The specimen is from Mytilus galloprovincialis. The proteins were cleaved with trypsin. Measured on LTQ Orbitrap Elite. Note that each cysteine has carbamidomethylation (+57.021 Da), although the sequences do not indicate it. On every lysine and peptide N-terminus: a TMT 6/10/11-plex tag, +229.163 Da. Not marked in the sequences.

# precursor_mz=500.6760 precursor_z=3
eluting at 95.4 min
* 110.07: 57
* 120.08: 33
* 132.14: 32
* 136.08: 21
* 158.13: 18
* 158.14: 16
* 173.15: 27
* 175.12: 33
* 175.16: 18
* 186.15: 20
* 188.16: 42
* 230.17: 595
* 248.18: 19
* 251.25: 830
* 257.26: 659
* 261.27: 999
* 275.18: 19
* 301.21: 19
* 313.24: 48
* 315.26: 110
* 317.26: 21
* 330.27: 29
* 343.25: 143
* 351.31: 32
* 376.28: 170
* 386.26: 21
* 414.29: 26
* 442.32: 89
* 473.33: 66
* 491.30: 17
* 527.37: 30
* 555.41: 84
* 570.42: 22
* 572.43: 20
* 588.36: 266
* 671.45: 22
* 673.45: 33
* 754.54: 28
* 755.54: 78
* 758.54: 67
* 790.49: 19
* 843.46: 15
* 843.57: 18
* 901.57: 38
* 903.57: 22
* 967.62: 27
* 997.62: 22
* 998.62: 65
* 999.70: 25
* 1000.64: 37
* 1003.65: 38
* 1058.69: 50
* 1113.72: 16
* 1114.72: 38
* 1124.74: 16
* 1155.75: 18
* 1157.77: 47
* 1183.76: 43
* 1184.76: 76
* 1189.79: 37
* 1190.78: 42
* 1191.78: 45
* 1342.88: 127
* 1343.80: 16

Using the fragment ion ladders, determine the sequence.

In neutral form, the 3+ precursor at m/z 500.6760 has a mass of 1499.006 Da.

y series from the C-terminal end, starting value H2O + H+ (19.018):
y1 376.28: +357.26 = K(+229.16)
y2 491.30: +115.02 = D
y3 588.36: +97.06 = P
y5 1058.69: +470.33 = a gap that fits K(+229.16) + L/I (order open)
y6 1157.77: +99.08 = V
Remaining mass between the last y ion and MH+: 342.24 = L/I with the terminal +229.16

Reading the b ions from the N-terminus, with a proton (1.007) as the start:
b1 343.25: +342.24 = L/I with the terminal +229.16
b2 442.32: +99.07 = V
b3 555.41: +113.09 = L/I
b? 1124.74: +569.33 = a gap of unknown composition
From the end of the b ladder to the whole peptide (MH+, less water): 357.26 = K(+229.16)

b 555.41 plus y 588.36 differs from the neutral mass plus two protons by 357.25 = K(+229.16)

IVLKPDK matches; calculated mass 1499.006 Da. The steps do not tell L from I, so the letters chosen there are not shown by the ladders.

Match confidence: 0.99
Labelled peaks:
376.28 → y1 +K
491.30 → y2 +D
588.36 → y3 +P
1058.69 → y5 +LK
1157.77 → y6 +V
343.25 → b1 +I
442.32 → b2 +V
555.41 → b3 +L
1124.74 → b6 +KPD
315.26 → a1
230.17 → cleaved tag